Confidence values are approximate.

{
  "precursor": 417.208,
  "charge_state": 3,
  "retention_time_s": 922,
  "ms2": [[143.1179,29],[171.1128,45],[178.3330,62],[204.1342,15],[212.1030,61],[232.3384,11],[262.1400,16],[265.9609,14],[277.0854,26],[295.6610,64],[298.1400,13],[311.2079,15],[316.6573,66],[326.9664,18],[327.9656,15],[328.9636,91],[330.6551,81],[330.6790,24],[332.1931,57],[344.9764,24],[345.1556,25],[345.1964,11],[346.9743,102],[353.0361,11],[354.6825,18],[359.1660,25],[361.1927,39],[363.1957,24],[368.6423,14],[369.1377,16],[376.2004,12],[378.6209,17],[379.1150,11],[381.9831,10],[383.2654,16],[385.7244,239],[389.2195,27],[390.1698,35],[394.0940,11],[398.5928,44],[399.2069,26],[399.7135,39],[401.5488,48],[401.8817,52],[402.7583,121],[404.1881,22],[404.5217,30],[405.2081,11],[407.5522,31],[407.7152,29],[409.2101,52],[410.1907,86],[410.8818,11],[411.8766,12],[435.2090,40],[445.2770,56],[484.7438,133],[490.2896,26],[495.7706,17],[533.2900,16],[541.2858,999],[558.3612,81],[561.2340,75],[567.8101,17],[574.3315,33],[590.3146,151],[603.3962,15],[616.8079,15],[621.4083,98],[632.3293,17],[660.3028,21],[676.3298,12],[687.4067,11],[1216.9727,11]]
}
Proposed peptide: KAMDDVGGDITK
Confidence: 90%
Formula: C51H88N14O20S; Calculated monoisotopic mass: 1248.6020 Da; Intensity explained: 11%; Cleavages seen: 3 of 11; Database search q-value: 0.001; Protein: Aconitate hydratase A (acnA, P63433); Position in protein: 105-116; Species: Staphylococcus aureus; Precursor neutral mass: 1248.602 Da
Peak annotations: 533.29: y5, 590.31: y6, 295.66: y6++, 345.20: y7++, 561.23: b5, 660.30: b6, 330.66: b6++, 359.17: b7++

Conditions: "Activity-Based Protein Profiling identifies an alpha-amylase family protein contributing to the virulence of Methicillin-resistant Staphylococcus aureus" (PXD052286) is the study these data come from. The sample was taken from Staphylococcus aureus. Experimental condition: strain: USA300 JE2; material: cells; medium: tryptic soy agar with 100 mM MgCl2; time: 24 h growth; extract: streptavidin enrichment of probe-labelled proteins. The protein sample was treated with trypsin for digestion. Spectra were acquired by CID fragmentation; the instrument was LTQ Orbitrap.